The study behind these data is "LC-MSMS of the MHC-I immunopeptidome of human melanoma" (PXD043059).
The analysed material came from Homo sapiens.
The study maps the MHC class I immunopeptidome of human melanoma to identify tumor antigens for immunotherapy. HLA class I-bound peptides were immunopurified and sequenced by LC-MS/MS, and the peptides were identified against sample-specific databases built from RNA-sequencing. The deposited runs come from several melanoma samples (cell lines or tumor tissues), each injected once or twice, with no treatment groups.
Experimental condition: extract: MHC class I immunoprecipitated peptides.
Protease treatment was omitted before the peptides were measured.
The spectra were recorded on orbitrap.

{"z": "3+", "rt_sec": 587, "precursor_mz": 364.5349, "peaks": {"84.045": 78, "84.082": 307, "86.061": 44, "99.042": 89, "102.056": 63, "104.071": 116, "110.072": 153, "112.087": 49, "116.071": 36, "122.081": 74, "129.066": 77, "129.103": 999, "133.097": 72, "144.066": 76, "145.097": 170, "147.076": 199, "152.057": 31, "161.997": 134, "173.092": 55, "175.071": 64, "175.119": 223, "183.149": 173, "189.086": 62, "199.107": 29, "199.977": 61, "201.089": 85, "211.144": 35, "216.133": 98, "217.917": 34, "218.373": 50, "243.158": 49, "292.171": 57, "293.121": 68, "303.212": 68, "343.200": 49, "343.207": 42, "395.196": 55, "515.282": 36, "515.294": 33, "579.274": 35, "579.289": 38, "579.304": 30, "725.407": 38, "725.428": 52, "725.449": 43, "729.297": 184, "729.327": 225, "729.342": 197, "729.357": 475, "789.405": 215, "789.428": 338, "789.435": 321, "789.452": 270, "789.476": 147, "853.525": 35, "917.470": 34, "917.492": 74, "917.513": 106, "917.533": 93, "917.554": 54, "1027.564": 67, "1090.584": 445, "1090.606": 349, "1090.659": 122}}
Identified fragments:
ion	m/z
y(1) +R	175.119
y(2) +K	303.212
y(4) +M[Oxidation]E	579.289
y(6) +PI	789.428
y(7) +K	917.533
b(2) +SS	175.071
b(7)++	395.196
b(8) +K	917.470
y(4)-CH4SO	515.294
y(6)-CH4SO	725.428
y(7)-CH4SO	853.525
a(2)	147.076
parent-CH4SO+++	343.200
immonium E-H2O	84.045
immonium K-NH3	84.082
immonium E	102.056
immonium R-NH3	112.087
Best match: SSKPIM[Oxidation]EKR (good)
Calculated monoisotopic mass: 1090.5805 Da
Matched intensity: 22%
Backbone bonds with an ion: 5 of 8
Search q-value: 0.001
Species: Homo sapiens
Observed mass: 1090.583 Da
Order not fixed by the main ion series: P4-I5, M6-E7